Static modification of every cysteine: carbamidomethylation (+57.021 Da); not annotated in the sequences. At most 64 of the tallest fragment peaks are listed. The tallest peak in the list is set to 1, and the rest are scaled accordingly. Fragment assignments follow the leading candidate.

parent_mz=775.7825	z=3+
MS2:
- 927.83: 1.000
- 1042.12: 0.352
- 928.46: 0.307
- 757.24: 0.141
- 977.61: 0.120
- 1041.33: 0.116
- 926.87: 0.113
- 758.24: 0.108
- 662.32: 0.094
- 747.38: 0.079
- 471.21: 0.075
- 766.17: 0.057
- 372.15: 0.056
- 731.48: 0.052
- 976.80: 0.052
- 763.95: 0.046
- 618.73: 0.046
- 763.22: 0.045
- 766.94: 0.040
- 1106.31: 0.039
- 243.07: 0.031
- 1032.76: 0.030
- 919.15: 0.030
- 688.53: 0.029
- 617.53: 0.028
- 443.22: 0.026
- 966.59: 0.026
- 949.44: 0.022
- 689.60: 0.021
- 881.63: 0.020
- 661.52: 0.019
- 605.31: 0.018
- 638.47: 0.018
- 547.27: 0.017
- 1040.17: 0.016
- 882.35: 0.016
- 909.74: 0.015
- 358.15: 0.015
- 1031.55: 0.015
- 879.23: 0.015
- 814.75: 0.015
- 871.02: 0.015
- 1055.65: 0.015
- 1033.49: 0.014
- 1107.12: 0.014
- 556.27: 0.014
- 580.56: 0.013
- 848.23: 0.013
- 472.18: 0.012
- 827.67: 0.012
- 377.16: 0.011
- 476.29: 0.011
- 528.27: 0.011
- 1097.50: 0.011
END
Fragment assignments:
243.07  b2
372.15  b3
443.22  a4
471.21  b4
472.18  b4 13C
731.48  y6
919.15  y16-H2O++
927.83  y16++
977.61  y17++
1042.12  y18++
Assignment: IEEVPELPLVVEDK(+4.03)VEGYK(+4.03)K(+4.03)
Confidence: fairly high, 90%
Modifications: a SILAC label on K14, a SILAC label on K19 and a SILAC label on K20
Chemical formula: C106H161[2H]12N23O34
Matched intensity: 49%
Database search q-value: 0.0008
Protein: Large ribosomal subunit protein uL4 (RPL4, P36578)
Protein positions: 144-163
Species: Homo sapiens
Order taken from the database: I1-E2, P5-K14, V15-K20

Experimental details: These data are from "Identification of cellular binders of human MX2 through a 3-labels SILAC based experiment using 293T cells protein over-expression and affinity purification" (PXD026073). The material is from Homo sapiens. Sample conditions: strain: 293T; material: cell lysate; extract: streptavidin affinity purification. Proteolysis: trypsin. These spectra were measured on LTQ Orbitrap Velos. Fragments were measured at unit resolution, so match them within 0.5 m/z.